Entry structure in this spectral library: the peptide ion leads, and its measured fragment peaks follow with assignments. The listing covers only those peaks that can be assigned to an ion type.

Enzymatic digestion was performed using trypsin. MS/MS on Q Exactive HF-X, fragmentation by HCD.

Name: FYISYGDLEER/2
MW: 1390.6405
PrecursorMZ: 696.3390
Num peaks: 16
120.083 40 Imm-F
136.078 53 Imm-Y
175.121 11 y1
201.126 8 internal IS
249.163 11 internal YI-CO
277.159 6 internal YI
283.148 100 a2
304.165 10 y2
311.143 69 b2
424.229 5 b3
546.296 16 y4
661.327 5 y5
718.346 35 y6
881.412 25 y7
968.445 72 y8
1081.531 44 y9
Assignment confidence: 99%

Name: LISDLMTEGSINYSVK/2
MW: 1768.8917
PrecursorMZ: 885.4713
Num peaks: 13
147.115 19 y1
199.183 100 a2
227.179 54 b2
314.211 40 b3
316.155 49 internal ISD
333.222 17 y3
429.241 57 b4
610.328 21 y5
867.470 52 y8
996.513 27 y9
1097.561 65 y10
1228.604 46 y11
1543.757 23 y14
Assignment confidence: 90%

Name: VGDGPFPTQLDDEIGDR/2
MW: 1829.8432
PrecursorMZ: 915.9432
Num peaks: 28
155.084 6 internal GP
175.122 11 y1
217.137 7 internal PF-CO
245.132 4 internal PF
270.112 4 internal DGP
302.154 7 internal GPF
329.150 5 b4
347.172 14 y3
460.258 8 y4
545.279 17 a6
555.266 10 b6-H2O
573.274 19 b6
589.303 10 y5
629.808 25 y11 2+
703.342 3 y12 2+
704.329 11 y6
751.870 11 y13 2+
780.382 11 y14 2+
819.359 14 y7
906.938 6 precursor-H2O 2+
932.444 15 y8
1043.479 3 y9-NH3
1060.506 10 y9
1161.555 10 y10
1240.595 5 y11-H2O
1258.608 100 y11
1405.677 7 y12
1502.729 3 y13
Assignment confidence: 99%